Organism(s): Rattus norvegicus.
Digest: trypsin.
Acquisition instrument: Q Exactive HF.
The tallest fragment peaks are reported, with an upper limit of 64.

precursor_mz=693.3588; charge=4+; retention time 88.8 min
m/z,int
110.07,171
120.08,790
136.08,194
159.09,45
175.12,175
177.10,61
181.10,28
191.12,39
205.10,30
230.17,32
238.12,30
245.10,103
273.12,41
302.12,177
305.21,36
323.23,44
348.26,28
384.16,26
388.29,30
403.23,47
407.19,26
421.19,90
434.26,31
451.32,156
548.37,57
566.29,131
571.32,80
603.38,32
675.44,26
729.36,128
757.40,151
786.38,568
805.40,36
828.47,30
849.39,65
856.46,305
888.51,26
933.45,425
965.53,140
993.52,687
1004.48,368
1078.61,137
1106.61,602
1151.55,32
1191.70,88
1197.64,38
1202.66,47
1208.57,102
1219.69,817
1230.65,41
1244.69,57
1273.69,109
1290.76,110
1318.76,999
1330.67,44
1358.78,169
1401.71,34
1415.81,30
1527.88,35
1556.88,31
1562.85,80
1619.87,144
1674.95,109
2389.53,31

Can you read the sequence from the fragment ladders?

The precursor m/z of 693.3588 at charge 4+ translates to a neutral mass of 2769.406 Da.

The y series goes from the C-terminus, and its starting value is water plus a proton (19.018):
y1 175.12: +156.10 = R
y3 403.23: +228.11 = a gap that may be D + L/I, or E + V, or M + P (this step gives no order)
y4 566.29: +163.06 = Y
y5 729.36: +163.07 = Y
y6 786.38: +57.02 = G
y7 933.45: +147.07 = F
y8 1004.48: +71.03 = A
y9 1151.55: +147.07 = F
y10 1208.57: +57.02 = G
From the end of the y ladder to the whole peptide (MH+): 1561.84 = unidentified residues

Beginning at a proton (1.007), read the b ions from the N-terminus:
b1 434.26: +433.25 = E with the terminal +304.21
b2 571.32: +137.06 = H
b3 757.40: +186.08 = W
b4 856.46: +99.06 = V
b5 993.52: +137.06 = H
b6 1106.61: +113.09 = L/I
b7 1219.69: +113.08 = L/I
b8 1318.76: +99.07 = V
b9 1415.81: +97.05 = P
b10 1562.85: +147.04 = M(+15.99)
b11 1619.87: +57.02 = G

Reading, N- to C-terminus: [TMTpro]-EHWVHLLVPM[Oxidation]GFAFGYY[228.11]R (unresolved stretches are given as masses). L is written for L/I.

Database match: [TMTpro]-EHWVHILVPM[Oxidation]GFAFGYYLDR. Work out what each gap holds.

228.11: LD, 228.111 by calculation
Peptide mass: 2769.406 Da (calculated).

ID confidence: 99%
Peak identities: 175.12: y1; 403.23: y3; 566.29: y4; 729.36: y5; 786.38: y6; 933.45: y7; 1004.48: y8; 1151.55: y9; 1208.57: y10; 434.26: b1; 571.32: b2; 757.40: b3; 856.46: b4; 993.52: b5; 1106.61: b6; 1219.69: b7; 1318.76: b8; 1415.81: b9; 1562.85: b10; 1619.87: b11; 273.12: y2-NH3; 828.47: a4; 965.53: a5; 1078.61: a6; 1191.70: a7; 1290.76: a8; 177.10: internal GF-CO; 205.10: internal GF; 245.10: internal PM[Oxidation]; 302.12: internal PM[Oxidation]G; 384.16: internal GYY; 110.07: imm. H; 120.08: imm. F; 136.08: imm. Y; 159.09: imm. W; 305.21: cleaved tag